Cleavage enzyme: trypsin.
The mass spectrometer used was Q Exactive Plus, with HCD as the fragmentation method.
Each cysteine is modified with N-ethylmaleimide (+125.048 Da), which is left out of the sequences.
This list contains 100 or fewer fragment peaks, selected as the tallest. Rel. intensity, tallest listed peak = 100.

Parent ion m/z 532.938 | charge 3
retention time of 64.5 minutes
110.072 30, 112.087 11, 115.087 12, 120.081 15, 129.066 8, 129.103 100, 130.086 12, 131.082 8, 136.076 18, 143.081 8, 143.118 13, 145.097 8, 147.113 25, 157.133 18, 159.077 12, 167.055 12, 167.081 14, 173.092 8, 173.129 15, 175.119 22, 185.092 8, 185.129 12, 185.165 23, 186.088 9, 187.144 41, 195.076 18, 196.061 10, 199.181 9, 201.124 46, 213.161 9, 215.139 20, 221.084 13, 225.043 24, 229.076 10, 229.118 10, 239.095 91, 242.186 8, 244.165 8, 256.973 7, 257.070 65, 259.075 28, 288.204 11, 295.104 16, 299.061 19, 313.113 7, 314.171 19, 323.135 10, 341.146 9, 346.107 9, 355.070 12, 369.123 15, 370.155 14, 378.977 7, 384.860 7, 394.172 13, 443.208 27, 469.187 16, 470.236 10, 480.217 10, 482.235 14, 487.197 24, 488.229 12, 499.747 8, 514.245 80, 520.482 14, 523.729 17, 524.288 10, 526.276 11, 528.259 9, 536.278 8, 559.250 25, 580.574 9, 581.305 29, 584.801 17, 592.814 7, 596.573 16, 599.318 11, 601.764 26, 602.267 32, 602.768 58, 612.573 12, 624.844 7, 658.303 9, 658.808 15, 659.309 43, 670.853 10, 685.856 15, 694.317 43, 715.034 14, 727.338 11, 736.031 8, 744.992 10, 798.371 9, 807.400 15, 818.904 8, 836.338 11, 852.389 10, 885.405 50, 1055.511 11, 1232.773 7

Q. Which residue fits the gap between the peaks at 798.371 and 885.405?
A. Gap of 87.034 observed, consistent with residue mass 87.032 for serine (S).

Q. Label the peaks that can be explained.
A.
- 147.11: y1 +K
- 470.24: y4 +GHE
- 727.34: y6 +QE
- 798.37: y7 +A
- 885.41: y8 +S
- 443.21: y8++
- 499.75: y9++ +I
- 1055.51: y10 +G
- 528.26: y10++
- 584.80: y11++ +L
- 186.09: b2 +QG
- 599.32: b7
- 129.10: y1-H2O
- 130.09: y1-NH3
- 341.15: b4-NH3
- 524.29: b6-H2O
- 581.31: b7-H2O
- 110.07: H immonium

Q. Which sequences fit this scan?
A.
* QGATALGISAQEGHEK | 0.99